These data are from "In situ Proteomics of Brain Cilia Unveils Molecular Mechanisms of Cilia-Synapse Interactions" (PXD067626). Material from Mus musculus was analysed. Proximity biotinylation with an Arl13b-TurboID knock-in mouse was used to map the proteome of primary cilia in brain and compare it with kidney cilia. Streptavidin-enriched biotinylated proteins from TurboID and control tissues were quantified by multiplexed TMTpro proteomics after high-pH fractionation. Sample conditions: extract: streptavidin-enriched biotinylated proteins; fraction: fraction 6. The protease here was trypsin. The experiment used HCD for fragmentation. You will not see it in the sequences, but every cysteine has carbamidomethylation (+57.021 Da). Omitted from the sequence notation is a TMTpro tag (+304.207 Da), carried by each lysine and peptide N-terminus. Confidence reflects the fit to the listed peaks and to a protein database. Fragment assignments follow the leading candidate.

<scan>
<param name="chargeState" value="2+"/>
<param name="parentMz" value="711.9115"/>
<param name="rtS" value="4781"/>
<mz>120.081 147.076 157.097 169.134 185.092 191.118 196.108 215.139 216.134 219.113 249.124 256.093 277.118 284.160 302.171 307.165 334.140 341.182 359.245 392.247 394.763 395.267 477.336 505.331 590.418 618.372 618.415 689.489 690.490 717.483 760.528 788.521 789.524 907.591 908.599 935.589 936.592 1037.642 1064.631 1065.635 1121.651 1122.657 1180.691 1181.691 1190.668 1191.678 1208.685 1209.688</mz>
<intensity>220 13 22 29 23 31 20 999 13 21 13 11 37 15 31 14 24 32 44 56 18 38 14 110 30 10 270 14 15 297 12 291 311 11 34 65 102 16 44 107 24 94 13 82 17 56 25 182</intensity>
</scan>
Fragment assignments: 215.14 is y2, 302.17 is y3, 392.25 is b1, 505.33 is b2, 618.42 is b3, 717.48 is b4, 788.52 is b5, 935.59 is b6, 1064.63 is b7, 1121.65 is b8, 1208.69 is b9, 284.16 is y3-H2O, 341.18 is y4-H2O, 1190.67 is b9-H2O, 477.34 is a2, 590.42 is a3, 689.49 is a4, 760.53 is a5, 907.59 is a6, 1180.69 is a9, 157.10 is internal SP-CO, 185.09 is internal SP, 191.12 is internal AF-CO, 219.11 is internal AF, 249.12 is internal FE-CO, 277.12 is internal FE, 334.14 is internal FEG, 120.08 is immonium F
Ranked matches:
  SLIVAFEGSPV (99%)
Modifications: only the fixed ones
Elemental formula: C60[13C]7H108N12[15N]2O19
Theoretical neutral mass: 1421.8091 Da
Precursor error: -0.4 ppm
Bond coverage: 9 of 10
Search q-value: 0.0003
Protein: Destrin (Dstn, Q9R0P5)
Residues: 155-165
Measured neutral mass: 1421.808 Da
Residues whose order the peaks leave open: P10-V11